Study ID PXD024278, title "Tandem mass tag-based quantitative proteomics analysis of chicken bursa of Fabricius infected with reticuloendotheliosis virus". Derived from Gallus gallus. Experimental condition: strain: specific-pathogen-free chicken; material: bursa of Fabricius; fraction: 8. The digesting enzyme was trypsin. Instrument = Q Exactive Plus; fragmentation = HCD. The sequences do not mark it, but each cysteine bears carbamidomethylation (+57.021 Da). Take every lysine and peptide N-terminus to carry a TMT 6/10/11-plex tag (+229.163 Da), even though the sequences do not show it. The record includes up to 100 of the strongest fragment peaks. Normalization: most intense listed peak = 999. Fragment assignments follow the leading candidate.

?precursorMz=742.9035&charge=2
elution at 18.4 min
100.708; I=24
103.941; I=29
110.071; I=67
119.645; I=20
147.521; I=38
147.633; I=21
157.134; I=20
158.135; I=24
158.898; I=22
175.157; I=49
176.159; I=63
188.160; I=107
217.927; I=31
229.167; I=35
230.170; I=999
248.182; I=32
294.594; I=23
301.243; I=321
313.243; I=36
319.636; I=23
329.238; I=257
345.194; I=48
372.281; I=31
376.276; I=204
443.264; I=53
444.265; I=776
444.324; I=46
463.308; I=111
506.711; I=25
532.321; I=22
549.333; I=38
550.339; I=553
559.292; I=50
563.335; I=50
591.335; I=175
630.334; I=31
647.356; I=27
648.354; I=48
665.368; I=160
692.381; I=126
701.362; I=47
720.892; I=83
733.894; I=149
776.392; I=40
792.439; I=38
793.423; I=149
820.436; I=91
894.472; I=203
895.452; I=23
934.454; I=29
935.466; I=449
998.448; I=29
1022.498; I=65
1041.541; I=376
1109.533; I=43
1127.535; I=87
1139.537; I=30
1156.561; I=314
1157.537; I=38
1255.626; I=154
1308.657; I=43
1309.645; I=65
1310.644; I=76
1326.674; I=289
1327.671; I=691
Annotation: 230.170 [tag ion]; 444.265 [b2]; 550.339 [y3]; 935.466 [b6]; 1041.541 [y7]; 301.243 [a1]; 1156.561 [y8]; 329.238 [b1]; 376.276 [y1]; 894.472 [y6]; 591.335 [b3]; 665.368 [y4]; 793.423 [y5]; 733.894 [parent-H2O++]; 692.381 [b4]; 463.308 [y2]; 820.436 [b5]; 1022.498 [b7]; 563.335 [a3]; 1109.533 [b8]; 776.392 [y5-NH3]; 792.439 [a5]; 1139.537 [y8-NH3]; 647.356 [y4-H2O]
Shortlist:
#1 VDFTQDSSK - 0.99
Species: Gallus gallus | Order not fixed by the main ion series: none